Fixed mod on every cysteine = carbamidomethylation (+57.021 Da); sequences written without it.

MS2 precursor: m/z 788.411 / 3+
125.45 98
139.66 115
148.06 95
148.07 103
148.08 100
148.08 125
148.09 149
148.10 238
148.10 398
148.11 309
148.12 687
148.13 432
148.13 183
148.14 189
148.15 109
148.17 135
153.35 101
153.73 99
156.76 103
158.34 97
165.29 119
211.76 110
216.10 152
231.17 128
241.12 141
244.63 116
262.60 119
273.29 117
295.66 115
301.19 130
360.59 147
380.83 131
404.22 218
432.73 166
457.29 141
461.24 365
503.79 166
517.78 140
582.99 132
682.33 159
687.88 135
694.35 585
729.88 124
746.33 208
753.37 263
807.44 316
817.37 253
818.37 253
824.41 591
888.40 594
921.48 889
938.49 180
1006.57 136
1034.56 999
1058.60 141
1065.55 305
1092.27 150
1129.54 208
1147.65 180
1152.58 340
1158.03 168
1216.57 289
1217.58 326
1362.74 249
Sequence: HLADTGVLGGIISGAIAAYM[+15.9949]FNR
Chance of being right: 0.99
Calculated mass: 2362.2104 Da; Intensity explained: 55%; From protein: PTS system glucose-specific EIICB component (ptsG, P69788); Residues: 112-134; Protein's organism: Escherichia coli; Precursor neutral mass: 2362.211 Da
Labelled peaks:
SGA internal	216.10
b8 2+	404.22
b9 2+	432.73
b10 2+	461.24
b11 2+	517.78
y5-CH4SO	682.33
b7	694.35
y5	746.33
y6-CH4SO	753.37
b8	807.44
y6	817.37
y6 iso1	818.37
y7-CH4SO	824.41
y7	888.40
b10	921.48
a11	1006.57
b11	1034.56
y10-CH4SO	1065.55
y10	1129.54
b12	1147.65
y11-CH4SO	1152.58
y11	1216.57
y11 iso1	1217.58
b15	1362.74

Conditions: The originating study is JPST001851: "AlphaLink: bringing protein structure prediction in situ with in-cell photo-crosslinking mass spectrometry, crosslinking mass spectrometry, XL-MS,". Sample: Escherichia coli. The sample: run type: fraction series; strain: K12; material: cells; treatment: photo-leucine labelling and in-cell UV crosslinking; dose: 0.75 mM photo-leucine; time: 22 h growth; medium: M9 minimal medium with 0.2% glucose; extract: membrane fraction, crosslinked peptides enriched by SCX and SEC; fraction: SCX20_SEC10. The digestion used trypsin. Instrument used: Orbitrap Fusion Lumos.